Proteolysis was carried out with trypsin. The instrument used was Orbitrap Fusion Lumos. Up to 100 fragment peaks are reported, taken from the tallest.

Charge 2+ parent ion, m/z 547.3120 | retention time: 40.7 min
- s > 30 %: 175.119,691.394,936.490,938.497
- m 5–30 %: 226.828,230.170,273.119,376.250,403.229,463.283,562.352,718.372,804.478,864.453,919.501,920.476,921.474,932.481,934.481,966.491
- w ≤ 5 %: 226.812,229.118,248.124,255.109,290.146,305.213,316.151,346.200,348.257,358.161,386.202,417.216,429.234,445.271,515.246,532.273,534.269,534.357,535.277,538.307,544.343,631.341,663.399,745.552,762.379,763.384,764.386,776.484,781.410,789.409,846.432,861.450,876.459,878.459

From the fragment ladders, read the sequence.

Precursor record: m/z 547.3120 | charge 2+ | neutral mass 1092.609 Da.

Starting from water plus a proton (19.018), the y series reads from the C-terminus:
y1 175.119: +156.101 = R
y2 290.146: +115.027 = D
y3 403.229: +113.083 = L/I
y4 532.273: +129.044 = E
y5 631.341: +99.068 = V
y6 718.372: +87.031 = S
End of the y ladder to MH+: 375.24 = A with the terminal +304.21

b ladder (N-terminus first), start = proton (1.007):
b1 376.250: +375.243 = A with the terminal +304.21
b2 463.283: +87.033 = S
b3 562.352: +99.069 = V
b4 691.394: +129.042 = E
b5 804.478: +113.084 = L/I
b6 919.501: +115.023 = D
Spacing between the final b ion and MH+ minus water: 156.11 = R

This spectrum was matched to (tmtpro)-ASVEIDR, which has a computed mass of 1092.610 Da. The ladders do not distinguish L from I.

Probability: 99%
Labelled peaks:
175.119 → y1
691.394 → b4
919.501 → b6
403.229 → y3
562.352 → b3
463.283 → b2
273.119 → y2-NH3
376.250 → b1
718.372 → y6
804.478 → b5
316.151 → int SVE
538.307 → precursor-H2O^2
386.202 → y3-NH3
290.146 → y2
631.341 → y5
663.399 → a4
305.213 → cleaved tag
534.357 → a3
532.273 → y4
348.257 → a1
229.118 → int VE
515.246 → y4-NH3
544.343 → b3-H2O
776.484 → a5
358.161 → int EID
429.234 → int SVEI
445.271 → b2-H2O